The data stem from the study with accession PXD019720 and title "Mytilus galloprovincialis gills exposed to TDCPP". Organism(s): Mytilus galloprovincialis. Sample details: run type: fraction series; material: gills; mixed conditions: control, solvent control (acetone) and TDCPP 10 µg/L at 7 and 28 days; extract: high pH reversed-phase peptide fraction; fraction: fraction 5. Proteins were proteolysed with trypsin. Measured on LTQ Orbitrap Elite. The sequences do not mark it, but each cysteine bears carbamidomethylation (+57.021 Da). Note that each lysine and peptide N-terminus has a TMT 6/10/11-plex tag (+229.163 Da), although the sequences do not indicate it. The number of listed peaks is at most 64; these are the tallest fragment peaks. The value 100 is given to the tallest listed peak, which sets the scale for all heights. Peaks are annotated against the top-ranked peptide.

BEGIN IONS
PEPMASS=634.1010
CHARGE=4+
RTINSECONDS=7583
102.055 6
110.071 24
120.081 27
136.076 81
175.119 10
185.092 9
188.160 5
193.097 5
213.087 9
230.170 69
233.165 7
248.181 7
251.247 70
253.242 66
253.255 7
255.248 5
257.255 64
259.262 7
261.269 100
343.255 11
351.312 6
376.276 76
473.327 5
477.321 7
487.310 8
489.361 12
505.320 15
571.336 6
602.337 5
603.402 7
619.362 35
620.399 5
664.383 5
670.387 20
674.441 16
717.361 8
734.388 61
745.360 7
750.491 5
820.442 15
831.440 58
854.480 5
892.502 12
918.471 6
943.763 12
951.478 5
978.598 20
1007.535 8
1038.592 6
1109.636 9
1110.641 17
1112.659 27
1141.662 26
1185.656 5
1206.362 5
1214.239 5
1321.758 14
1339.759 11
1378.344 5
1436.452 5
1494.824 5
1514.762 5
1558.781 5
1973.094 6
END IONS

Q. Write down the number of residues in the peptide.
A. Its length is 15 residues.

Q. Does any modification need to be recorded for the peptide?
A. No, none.

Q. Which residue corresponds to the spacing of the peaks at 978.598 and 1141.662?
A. Gap of 163.064 observed, consistent with residue mass 163.063 for tyrosine (Y).

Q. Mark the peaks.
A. immonium E 102.055 | immonium Y 136.076 | tag ion 230.170 | y1 376.276 | y2-H2O 487.310 | y2 505.320 | b5^2 571.336 | y3-NH3 602.337 | y3 619.362 | b7^2 670.387 | y4-NH3 717.361 | y4 734.388 | b2 750.491 | y5 831.440 | y6 918.471 | b4 978.598 | b5 1141.662 | b7-H2O 1321.758 | b7 1339.759

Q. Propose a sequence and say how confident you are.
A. YKVEYPTLYSPDNEK
P(correct): 0.99
Lower-ranked matches: none in contention

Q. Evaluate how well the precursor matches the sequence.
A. Calculated m/z 634.1003 implies an error of +1.1 ppm.

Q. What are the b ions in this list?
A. b2, b4, b5 and b7.

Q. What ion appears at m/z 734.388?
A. m/z 734.388 is due to y4, that is, the last 4 residues (DNEK), charge 1+.